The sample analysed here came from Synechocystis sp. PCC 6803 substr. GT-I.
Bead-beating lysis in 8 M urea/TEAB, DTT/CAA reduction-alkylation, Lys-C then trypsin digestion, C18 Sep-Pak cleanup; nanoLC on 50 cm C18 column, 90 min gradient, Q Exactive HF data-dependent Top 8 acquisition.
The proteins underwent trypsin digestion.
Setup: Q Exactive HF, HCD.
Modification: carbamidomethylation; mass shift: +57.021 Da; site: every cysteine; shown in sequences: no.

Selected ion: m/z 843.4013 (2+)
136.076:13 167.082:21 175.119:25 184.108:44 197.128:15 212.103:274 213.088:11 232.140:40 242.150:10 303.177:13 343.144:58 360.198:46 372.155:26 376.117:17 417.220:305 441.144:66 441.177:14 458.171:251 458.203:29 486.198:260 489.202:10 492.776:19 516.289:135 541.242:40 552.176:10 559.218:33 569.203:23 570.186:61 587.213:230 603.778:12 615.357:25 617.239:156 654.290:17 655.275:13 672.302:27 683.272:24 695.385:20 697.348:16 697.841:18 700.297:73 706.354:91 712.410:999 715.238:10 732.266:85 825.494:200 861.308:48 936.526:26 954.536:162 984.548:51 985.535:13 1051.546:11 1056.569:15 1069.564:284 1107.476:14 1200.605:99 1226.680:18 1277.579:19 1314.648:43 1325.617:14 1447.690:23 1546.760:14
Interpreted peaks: y1 +R (175.119) | y2 +G (232.140) | y3 +A (303.177) | y4 +G (360.198) | y5 +G (417.220) | y6 +V (516.289) | y7 +V (615.357) | y8 +P (712.410) | y9 +L (825.494) | y10 +E (954.536) | y11 +D (1069.564) | y12 +M (1200.605) | y13 +N (1314.648) | y14^2 +P (706.354) | b3 +[Gln->pyro-Glu]-QYP (372.155) | b4 +N (486.198) | b5 +M (617.239) | b6 +D (732.266) | b7 +E (861.308) | y8-NH3 (695.385) | y10-H2O (936.526) | y11-H2O (1051.546) | y14-H2O^2 (697.348) | y14-NH3^2 (697.841) | b6-NH3 (715.238) | a4 (458.203) | int PN-CO (184.108) | int PV (197.128) | int PN (212.103) | int PNM (343.144) | int MDE (376.117) | int PNMD (458.171) | int MDEL (489.202) | int PNMDE (587.213) | int PNMDEL (700.297) | imm(Y) (136.076)
Candidate: [Gln->pyro-Glu]-QYPNMDELPVVGGAGR [0.99]
PTMs: cyclisation to pyroglutamate on the N-terminus; Formula: C73H112N20O24S; Matched intensity: 88%; Bonds covered: 14 of 15; Source protein: Sll1785 protein (sll1785, P73600); Position in protein: 112-127; Protein's organism: Synechocystis sp.; Stretches of unproven order: Q1-Y2